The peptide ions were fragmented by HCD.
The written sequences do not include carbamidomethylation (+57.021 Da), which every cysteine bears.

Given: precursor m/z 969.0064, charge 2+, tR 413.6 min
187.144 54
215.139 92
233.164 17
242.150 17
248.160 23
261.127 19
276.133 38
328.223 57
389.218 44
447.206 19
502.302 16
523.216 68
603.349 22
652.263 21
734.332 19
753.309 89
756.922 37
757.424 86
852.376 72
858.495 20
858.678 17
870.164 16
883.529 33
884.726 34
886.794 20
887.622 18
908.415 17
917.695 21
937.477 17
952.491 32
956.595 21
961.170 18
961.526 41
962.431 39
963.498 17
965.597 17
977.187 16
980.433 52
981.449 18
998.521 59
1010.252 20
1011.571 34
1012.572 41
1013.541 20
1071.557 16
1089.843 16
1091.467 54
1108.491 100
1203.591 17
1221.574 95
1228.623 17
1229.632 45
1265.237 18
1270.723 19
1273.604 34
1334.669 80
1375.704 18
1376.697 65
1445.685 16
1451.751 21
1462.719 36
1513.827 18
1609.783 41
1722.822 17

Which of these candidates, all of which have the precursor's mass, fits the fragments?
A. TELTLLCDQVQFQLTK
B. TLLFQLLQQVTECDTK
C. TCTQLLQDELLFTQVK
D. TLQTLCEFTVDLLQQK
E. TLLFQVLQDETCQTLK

Choice B (TLLFQLLQQVTECDTK). Compare the matched b and y ions: 1 for A, 14 for B, 1 for C, 1 for D and 6 for E.

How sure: 99%
Marked peaks:
y9: 1108.49
y10: 1221.57
b2: 215.14
y6: 753.31
y11: 1334.67
y7: 852.38
y4: 523.22
b3: 328.22
a2: 187.14
y9-17: 1091.47
y8: 980.43
internal LFQ: 389.22
y13: 1609.78
y8-18: 962.43
internal FQ: 276.13
y12: 1462.72
y2: 248.16
b5: 603.35
y5: 652.26
internal QL: 242.15
internal LLFQ: 502.30
y12-17: 1445.69